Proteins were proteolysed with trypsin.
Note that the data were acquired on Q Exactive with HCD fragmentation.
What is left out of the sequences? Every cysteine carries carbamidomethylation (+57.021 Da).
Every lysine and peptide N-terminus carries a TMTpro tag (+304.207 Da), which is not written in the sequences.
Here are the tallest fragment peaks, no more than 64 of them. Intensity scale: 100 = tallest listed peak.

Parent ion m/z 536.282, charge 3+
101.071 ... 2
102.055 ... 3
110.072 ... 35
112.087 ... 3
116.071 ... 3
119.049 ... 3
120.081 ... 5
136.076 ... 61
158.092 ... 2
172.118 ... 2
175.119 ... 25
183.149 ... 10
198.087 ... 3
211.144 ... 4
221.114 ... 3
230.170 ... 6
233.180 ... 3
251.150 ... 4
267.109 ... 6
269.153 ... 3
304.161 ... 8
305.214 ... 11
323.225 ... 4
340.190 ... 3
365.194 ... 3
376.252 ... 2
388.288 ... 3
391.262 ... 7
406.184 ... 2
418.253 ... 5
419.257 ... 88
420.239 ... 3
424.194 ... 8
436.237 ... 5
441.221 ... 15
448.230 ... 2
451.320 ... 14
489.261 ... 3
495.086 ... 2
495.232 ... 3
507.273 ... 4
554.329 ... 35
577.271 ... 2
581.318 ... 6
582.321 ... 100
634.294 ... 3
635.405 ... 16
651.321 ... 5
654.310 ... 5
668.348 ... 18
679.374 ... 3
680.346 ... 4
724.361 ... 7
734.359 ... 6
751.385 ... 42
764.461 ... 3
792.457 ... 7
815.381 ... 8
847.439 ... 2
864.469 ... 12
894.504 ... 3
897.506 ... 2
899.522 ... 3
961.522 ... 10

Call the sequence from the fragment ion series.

The precursor appears at m/z 536.282 with charge 3+; its neutral mass is 1605.824 Da.

y series (read from the C-terminus; start 19.018, water plus a proton):
y1 175.119: +156.101 = R
y2 304.161: +129.042 = E
y3 441.221: +137.060 = H
y5 668.348: +227.127 = a gap consistent with A + R, or L/I + N, or Q + V
y6 815.381: +147.033 = M(+15.99)
How far from the last y ion to MH+? 791.45 = unidentified residues

The b-ion series, read from the N-terminus, with a start of 1.007 (one proton):
b1 419.257: +418.250 = N with the terminal +304.21
b2 582.321: +163.064 = Y
b3 679.374: +97.053 = P
b4 792.457: +113.083 = L/I

Putting the steps together: NYPLM(ox)[gap 227.127]HER. This is not a full sequence. Mass does not tell L from I, so L stands for either.

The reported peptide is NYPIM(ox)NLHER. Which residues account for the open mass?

227.127 = NL (calculated 227.127)
Its calculated mass is 1605.826 Da, and the precursor gives 1605.824.

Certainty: 0.99
Ions assigned: 102.055 (imm E) | 110.072 (imm H) | 112.087 (imm R-NH3) | 136.076 (imm Y) | 158.092 (y(1)-NH3) | 175.119 (y(1)) | 183.149 (internal PI-CO) | 211.144 (internal PI) | 221.114 (y(3)^2) | 251.150 (internal LH) | 267.109 (internal HE) | 304.161 (y(2)) | 305.214 (cleaved tag) | 365.194 (internal NLH) | 391.262 (a(1)) | 419.257 (b(1)) | 424.194 (y(3)-NH3) | 441.221 (y(3)) | 554.329 (a(2)) | 582.321 (b(2)) | 651.321 (y(5)-NH3) | 668.348 (y(5)) | 679.374 (b(3)) | 751.385 (y(6)-CH4SO) | 764.461 (a(4)) | 792.457 (b(4)) | 815.381 (y(6)) | 864.469 (y(7)-CH4SO) | 961.522 (y(8)-CH4SO)